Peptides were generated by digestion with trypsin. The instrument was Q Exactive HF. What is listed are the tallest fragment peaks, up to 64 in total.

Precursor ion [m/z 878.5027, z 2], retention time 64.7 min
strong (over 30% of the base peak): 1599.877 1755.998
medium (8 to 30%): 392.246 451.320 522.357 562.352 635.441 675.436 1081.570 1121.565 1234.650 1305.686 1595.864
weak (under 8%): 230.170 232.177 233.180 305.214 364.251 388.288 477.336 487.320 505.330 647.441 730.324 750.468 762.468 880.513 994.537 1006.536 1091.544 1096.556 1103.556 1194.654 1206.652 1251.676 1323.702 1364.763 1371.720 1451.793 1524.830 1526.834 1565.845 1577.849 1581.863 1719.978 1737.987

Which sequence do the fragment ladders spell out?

At charge 2+, a precursor m/z of 878.5027 gives a neutral mass of 1754.991 Da.

Reading from the C-terminal end, the y series starts at water plus a proton (19.018):
y1 451.320: +432.302 = K(+304.21)
y2 522.357: +71.037 = A
y3 635.441: +113.084 = L/I
y4 750.468: +115.027 = D
y6 994.537: +244.069 = perhaps D + E, or M(+15.99) + P (order unknown)
y7 1081.570: +87.033 = S
y8 1194.654: +113.084 = L/I
y9 1251.676: +57.022 = G
y10 1364.763: +113.087 = L/I
The gap from the last y ion to the whole peptide (MH+) is 391.24, which corresponds to S with the terminal +304.21

Start at 1.007 (a proton) and follow the b series from the N-terminus:
b1 392.246: +391.239 = S with the terminal +304.21
b2 505.330: +113.084 = L/I
b3 562.352: +57.022 = G
b4 675.436: +113.084 = L/I
b5 762.468: +87.032 = S
b7 1006.536: +244.068 = perhaps D + E (order unknown)
b8 1121.565: +115.029 = D
b9 1234.650: +113.085 = L/I
b10 1305.686: +71.036 = A
Subtract the last b ion from the whole peptide (MH+, less water): 432.30 = K(+304.21)

That gives (tmtpro)-SLGLS<244.068>DLAK(tmtpro); these steps do not settle the rest. L is written for L/I.

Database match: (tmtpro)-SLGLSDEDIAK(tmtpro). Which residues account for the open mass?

The gap of 244.068 is DE, calculated 244.070.
Peptide mass: 1754.991 Da (calculated).

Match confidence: high, 99%
What each peak is:
1756.00	p
1121.57	b_8
451.32	y_1
635.44	y_3
522.36	y_2
392.25	b_1
1234.65	b_9
1305.69	b_10
675.44	b_4
1081.57	y_7
562.35	b_3
1251.68	y_9
305.21	whole tag
505.33	b_2
750.47	y_4
1006.54	b_7
1364.76	y_10
762.47	b_5
647.44	a_4
994.54	y_6
477.34	a_2
1194.65	y_8
1206.65	a_9
1103.56	b_8-H2O
487.32	b_2-H2O
364.25	a_1